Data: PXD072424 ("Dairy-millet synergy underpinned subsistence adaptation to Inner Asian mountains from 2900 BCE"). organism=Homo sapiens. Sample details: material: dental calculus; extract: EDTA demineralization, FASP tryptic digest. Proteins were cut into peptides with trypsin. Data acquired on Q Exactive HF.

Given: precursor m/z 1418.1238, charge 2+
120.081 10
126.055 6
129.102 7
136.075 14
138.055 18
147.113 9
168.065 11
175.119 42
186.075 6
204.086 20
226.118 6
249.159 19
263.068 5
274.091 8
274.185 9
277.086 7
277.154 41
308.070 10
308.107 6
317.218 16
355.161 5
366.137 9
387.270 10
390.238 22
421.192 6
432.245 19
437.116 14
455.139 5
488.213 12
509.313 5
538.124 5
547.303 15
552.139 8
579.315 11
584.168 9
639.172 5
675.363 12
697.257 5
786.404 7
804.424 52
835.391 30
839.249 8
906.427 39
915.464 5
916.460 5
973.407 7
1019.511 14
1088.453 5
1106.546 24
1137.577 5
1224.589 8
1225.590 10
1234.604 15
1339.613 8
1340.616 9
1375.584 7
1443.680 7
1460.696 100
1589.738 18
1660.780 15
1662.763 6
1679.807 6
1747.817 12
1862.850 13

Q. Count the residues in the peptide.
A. 23 residues long.

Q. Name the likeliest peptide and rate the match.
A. YLLFC[Carbamidomethyl]M[Oxidation]EN[Deamidated]SAEPEQSLAC[Carbamidomethyl]QC[Carbamidomethyl]LVR - 99%

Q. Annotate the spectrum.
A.
175.119: y1 +R
274.185: y2 +V
387.270: y3 +L
547.303: y4 +C[Carbamidomethyl]
675.363: y5 +Q
835.391: y6 +C[Carbamidomethyl]
906.427: y7 +A
1019.511: y8 +L
1106.546: y9 +S
1234.604: y10 +Q
1460.696: y12 +PE
1589.738: y13 +E
1660.780: y14 +A
1747.817: y15 +S
1862.850: y16 +N[Deamidated]
277.154: b2 +YL
390.238: b3 +L
973.407: b7
1088.453: b8 +N[Deamidated]
1443.680: y12-NH3
249.159: a2
277.086: M[Oxidation]E internal
308.070: C[Carbamidomethyl]M[Oxidation] internal
308.107: FC[Carbamidomethyl] internal
355.161: PEQ internal
421.192: LFC[Carbamidomethyl] internal
437.116: C[Carbamidomethyl]M[Oxidation]E internal
455.139: FC[Carbamidomethyl]M[Oxidation] internal
552.139: C[Carbamidomethyl]M[Oxidation]EN[Deamidated] internal
120.081: F immonium
136.075: Y immonium

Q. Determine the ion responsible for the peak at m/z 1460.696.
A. The peak at m/z 1460.696 is assigned to y12, which represents the last 12 residues (PEQSLACQCLVR), charge 1+.

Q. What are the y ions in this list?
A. y1, y2, y3, y4, y5, y6, y7, y8, y9, y10, y12, y13, y14, y15 and y16.

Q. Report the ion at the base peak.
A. m/z 1460.696 represents y12, namely the last 12 residues (PEQSLACQCLVR), charge 1+.

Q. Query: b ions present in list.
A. b2, b3, b7 and b8.